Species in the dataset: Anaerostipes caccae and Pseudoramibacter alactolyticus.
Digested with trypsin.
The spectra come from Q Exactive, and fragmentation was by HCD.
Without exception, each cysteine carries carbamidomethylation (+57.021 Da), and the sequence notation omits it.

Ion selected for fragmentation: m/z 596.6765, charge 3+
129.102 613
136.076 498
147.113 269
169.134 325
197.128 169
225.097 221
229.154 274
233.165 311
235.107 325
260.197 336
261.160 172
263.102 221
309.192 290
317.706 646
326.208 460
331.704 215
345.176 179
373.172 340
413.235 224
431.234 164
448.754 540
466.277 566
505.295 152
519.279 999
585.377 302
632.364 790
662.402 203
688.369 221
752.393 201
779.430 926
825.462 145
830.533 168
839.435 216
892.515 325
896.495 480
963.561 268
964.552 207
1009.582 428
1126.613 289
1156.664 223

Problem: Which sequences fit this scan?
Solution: {"KISHPVYALFIGSDIK": "confident, 99%"}

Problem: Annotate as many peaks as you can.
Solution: 129.102 y(1)-18, 136.076 Y immonium, 147.113 y(1), 169.134 internal PV-28, 197.128 internal PV, 225.097 internal SH, 233.165 internal LF-28, 235.107 internal YA, 260.197 y(2), 261.160 internal LF, 331.704 b(6)^2, 373.172 internal IGSD, 413.235 b(7)^2, 448.754 b(8)^2, 466.277 b(4), 505.295 b(9)^2, 519.279 y(5), 632.364 y(6), 662.402 b(6), 779.430 y(7), 825.462 b(7), 892.515 y(8), 896.495 b(8), 1009.582 b(9), 1126.613 y(10)

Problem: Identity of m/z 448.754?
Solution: The ion at m/z 448.754 is b(8)^2, corresponding to the first 8 residues (KISHPVYA), charge 2+.